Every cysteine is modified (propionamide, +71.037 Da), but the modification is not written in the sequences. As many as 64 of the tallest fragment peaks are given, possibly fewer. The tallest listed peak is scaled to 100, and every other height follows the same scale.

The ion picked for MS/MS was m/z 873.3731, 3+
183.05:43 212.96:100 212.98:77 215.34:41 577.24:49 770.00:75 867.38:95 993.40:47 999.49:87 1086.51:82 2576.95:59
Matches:
1) [-17.0265]-QAQHEESAEGETDHSGYTGELGFR, probability 60%
Measured neutral mass: 2617.097 Da
Peak annotations:
577.24: b5
770.00: y21(3+)
867.38: precursor-18(3+)
993.40: b9
999.49: y9
1086.51: y10

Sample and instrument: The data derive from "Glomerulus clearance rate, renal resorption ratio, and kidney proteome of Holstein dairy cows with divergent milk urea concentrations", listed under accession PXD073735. The sample derives from Bos taurus. Sample details: strain: German Holstein; material: kidney cortex and medulla; medium: total mixed ration, 15% crude protein. Enzyme: trypsin. The mass spectrometer used for acquisition was Q Exactive HF.